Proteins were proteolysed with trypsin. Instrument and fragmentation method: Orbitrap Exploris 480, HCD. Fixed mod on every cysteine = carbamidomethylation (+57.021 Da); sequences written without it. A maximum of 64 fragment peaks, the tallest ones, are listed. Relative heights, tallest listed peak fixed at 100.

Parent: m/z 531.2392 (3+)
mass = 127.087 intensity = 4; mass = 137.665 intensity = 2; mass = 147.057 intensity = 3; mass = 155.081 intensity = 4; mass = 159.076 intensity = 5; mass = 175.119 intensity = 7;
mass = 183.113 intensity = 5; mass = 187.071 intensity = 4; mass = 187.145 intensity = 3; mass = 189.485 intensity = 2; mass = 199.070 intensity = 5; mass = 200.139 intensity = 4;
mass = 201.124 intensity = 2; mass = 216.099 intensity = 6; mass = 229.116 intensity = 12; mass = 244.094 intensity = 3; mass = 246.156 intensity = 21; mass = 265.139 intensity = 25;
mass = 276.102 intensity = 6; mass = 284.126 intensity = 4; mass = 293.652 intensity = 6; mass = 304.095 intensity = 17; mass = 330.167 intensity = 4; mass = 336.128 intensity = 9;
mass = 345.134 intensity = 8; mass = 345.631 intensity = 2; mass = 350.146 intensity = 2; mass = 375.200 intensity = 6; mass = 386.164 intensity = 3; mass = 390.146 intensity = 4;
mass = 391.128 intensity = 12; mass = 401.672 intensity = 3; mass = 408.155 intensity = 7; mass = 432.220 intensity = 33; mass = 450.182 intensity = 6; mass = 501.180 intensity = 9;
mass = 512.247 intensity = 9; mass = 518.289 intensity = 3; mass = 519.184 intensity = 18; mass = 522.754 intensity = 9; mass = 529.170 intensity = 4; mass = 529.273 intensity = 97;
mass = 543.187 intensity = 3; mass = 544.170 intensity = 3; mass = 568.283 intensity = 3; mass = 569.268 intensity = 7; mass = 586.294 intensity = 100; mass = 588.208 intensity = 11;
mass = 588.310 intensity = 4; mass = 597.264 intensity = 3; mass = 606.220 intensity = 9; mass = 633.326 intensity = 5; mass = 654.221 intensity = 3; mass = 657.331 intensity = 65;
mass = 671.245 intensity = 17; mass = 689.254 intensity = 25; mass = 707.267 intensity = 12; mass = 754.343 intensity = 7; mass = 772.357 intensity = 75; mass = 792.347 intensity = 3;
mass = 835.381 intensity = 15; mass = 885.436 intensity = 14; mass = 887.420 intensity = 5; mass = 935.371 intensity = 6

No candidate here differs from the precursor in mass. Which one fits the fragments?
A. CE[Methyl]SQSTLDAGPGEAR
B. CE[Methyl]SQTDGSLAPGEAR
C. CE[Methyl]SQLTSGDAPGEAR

Choice A (CE[Methyl]SQSTLDAGPGEAR). Matched b and y fragment ions: 17 for A, 9 for B and 10 for C.

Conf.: 0.90
Matched peaks: int(GP-CO) at 127.087, int(GP) at 155.081, int(DA-CO) at 159.076, y1 at 175.119, int(DA) at 187.071, int(LD-CO) at 201.124, int(SQ) at 216.099, int(LD) at 229.116, int(DAG) at 244.094, y2 at 246.156, y5++ at 265.139, a2 at 276.102, int(PGE) at 284.126, y6++ at 293.652, b2 at 304.095, int(TLD) at 330.167, y3 at 375.200, b3 at 391.128, y4 at 432.220, b4-H2O at 501.180, y5-NH3 at 512.247, b4 at 519.184, y5 at 529.273, y6-H2O at 568.283, y6-NH3 at 569.268, y6 at 586.294, b5-H2O at 588.208, b5 at 606.220, y7 at 657.331, b6-H2O at 689.254, b6 at 707.267, y8-H2O at 754.343, y8 at 772.357, y9 at 885.436, b8 at 935.371